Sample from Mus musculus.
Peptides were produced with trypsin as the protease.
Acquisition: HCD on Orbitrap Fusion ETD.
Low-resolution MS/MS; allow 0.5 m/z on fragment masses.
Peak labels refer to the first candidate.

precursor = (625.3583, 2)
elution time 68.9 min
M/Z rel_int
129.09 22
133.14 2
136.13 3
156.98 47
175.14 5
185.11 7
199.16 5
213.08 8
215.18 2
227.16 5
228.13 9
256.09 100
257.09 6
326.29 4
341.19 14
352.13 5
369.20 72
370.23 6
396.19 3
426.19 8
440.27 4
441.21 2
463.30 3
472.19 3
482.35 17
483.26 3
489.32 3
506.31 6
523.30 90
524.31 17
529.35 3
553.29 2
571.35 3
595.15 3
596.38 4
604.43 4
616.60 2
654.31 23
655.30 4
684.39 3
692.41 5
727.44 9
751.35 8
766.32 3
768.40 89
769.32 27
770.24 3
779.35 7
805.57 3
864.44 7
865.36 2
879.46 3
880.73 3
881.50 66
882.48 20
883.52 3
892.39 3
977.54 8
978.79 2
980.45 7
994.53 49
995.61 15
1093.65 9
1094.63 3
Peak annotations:
y1 +R: 175.14
y4 +GPP: 426.19
y5 +P: 523.30
y6 +M: 654.31
y7 +N: 768.40
y8 +L: 881.50
y9 +L: 994.53
y10 +V: 1093.65
b1 +[Carbamyl]-L: 156.98
b2 +V: 256.09
b4 +LL: 482.35
b5 +N: 596.38
b6 +M: 727.44
y5-17: 506.31
y7-17: 751.35
y9-17: 977.54
a1: 129.09
a2: 228.13
a3: 341.19
y3 or b3: 369.20
b4 isotope: 483.26
y5 isotope: 524.31
y6 isotope: 655.30
y7 isotope: 769.32
y8 isotope: 882.48
y9 isotope: 995.61
y10 isotope: 1094.63
Likeliest peptide: [Carbamyl]-LVLLNMPGPPR
Match confidence: 0.90
Also possible: none
Theoretical neutral mass: 1248.7013 Da
Mass error: +0.6 ppm
Share of listed intensity explained: 84%
Bonds covered: 8 of 10
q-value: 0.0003
Observed mass: 1248.702 Da